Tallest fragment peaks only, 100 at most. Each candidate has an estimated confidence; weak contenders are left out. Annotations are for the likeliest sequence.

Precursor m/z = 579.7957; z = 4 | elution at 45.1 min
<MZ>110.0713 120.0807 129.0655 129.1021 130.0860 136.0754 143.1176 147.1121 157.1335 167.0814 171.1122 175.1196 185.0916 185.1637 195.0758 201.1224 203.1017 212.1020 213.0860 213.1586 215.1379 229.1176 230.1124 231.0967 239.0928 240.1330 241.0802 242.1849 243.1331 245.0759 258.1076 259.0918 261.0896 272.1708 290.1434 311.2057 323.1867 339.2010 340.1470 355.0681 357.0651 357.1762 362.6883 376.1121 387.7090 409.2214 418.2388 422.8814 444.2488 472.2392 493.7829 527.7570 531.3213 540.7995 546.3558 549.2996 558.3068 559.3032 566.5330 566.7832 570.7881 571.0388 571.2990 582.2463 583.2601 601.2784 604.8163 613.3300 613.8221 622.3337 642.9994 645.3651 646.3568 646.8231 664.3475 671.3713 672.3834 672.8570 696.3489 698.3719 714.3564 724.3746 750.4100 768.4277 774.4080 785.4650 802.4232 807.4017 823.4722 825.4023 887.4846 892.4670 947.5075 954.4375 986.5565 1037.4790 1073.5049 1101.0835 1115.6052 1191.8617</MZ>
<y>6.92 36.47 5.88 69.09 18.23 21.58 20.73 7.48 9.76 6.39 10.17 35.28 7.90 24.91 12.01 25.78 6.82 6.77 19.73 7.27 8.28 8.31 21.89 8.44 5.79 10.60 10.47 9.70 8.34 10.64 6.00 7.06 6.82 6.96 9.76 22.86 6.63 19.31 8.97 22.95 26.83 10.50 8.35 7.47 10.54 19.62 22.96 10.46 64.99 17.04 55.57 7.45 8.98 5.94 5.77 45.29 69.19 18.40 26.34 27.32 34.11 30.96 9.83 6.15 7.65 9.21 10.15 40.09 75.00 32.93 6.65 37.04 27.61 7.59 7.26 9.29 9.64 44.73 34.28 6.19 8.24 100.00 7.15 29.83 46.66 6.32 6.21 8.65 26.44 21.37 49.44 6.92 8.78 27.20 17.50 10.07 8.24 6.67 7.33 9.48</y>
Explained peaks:
m/z 175.1196: y1
m/z 290.1434: y2
m/z 418.2388: y3
m/z 531.3213: y4
m/z 645.3651: y5
m/z 323.1867: y5++
m/z 774.4080: y6
m/z 387.7090: y6++
m/z 887.4846: y7
m/z 444.2488: y7++
m/z 986.5565: y8
m/z 493.7829: y8++
m/z 1115.6052: y9
m/z 558.3068: y9++
m/z 622.3337: y10++
m/z 672.8570: y11++
m/z 259.0918: b2
m/z 714.3564: b6
m/z 1073.5049: b9
m/z 601.2784: b10++
m/z 549.2996: y9-H2O++
m/z 613.3300: y10-H2O++
m/z 613.8221: y10-NH3++
m/z 664.3475: y11-NH3++
m/z 241.0802: b2-H2O
m/z 696.3489: b6-H2O
m/z 825.4023: b7-H2O
m/z 954.4375: b8-H2O
m/z 231.0967: a2
m/z 185.1637: int(VL-CO)
m/z 201.1224: int(EV-CO)
m/z 212.1020: int(TQ-H2O)
m/z 213.1586: int(VL)
m/z 215.1379: int(EL-CO)
m/z 229.1176: int(EV)
m/z 230.1124: int(TQ)
m/z 242.1849: int(LK)
m/z 243.1331: int(EL)
m/z 245.0759: int(DE)
m/z 258.1076: int(QE)
m/z 357.1762: int(QEV)
m/z 472.2392: int(KVDE)
ID: EELKVDEETQEVLENLKDR - 99%
Modifications: none | Monoisotopic mass: 2315.1492 Da | Bond coverage: 13 of 18 | Taxon: Homo sapiens | Observed mass: 2315.154 Da

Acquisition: Species of origin: Homo sapiens. These are HCD spectra.